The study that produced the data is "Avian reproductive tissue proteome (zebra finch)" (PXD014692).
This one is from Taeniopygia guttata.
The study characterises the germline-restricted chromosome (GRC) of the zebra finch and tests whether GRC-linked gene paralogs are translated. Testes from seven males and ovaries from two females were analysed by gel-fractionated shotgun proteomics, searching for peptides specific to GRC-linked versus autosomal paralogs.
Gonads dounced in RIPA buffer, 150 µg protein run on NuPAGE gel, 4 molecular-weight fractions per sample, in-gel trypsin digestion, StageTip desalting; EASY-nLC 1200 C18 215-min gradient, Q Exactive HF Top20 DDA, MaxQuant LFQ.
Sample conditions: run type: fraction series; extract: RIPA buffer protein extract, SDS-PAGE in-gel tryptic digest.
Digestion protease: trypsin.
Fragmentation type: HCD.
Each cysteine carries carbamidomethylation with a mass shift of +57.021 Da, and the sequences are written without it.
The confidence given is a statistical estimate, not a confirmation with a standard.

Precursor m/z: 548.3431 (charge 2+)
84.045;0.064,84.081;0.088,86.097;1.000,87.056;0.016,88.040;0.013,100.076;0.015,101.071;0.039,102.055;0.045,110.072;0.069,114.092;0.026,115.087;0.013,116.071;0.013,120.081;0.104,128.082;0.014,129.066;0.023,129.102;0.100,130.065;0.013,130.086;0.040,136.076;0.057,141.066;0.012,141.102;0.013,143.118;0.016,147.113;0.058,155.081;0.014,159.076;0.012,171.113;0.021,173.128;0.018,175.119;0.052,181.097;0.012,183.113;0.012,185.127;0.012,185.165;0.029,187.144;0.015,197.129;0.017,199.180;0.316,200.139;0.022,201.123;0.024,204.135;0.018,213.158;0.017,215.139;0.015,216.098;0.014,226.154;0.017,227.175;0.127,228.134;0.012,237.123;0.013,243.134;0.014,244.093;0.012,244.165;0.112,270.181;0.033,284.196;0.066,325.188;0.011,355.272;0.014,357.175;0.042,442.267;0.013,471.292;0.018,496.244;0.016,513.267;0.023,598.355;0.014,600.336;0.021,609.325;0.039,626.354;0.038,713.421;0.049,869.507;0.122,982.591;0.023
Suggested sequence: ILGVLENIPK
Confidence in the match: 0.99
Monoisotopic mass: 1094.6699 Da | Explained intensity: 76% | Bond coverage: 8 of 9 | Observed mass: 1094.672 Da
Ions assigned: 147.11 = y1 | 244.17 = y2 | 471.29 = y4 | 600.34 = y5 | 713.42 = y6 | 869.51 = y8 | 982.59 = y9 | 227.18 = b2 | 284.20 = b3 | 129.10 = y1-H2O | 130.09 = y1-NH3 | 226.15 = y2-H2O | 199.18 = a2 | 143.12 = internal LG-CO | 171.11 = internal LG | 185.17 = internal VL-CO | 200.14 = internal NI-CO | 213.16 = internal VL | 215.14 = internal LE-CO | 216.10 = internal EN-CO | 228.13 = internal NI | 243.13 = internal LE | 244.09 = internal EN | 270.18 = internal LGV | 325.19 = internal NIP | 357.18 = internal LEN | 84.05 = Imm-E-H2O | 84.08 = Imm-K-NH3 | 86.10 = Imm-L/I | 87.06 = Imm-N | 102.06 = Imm-E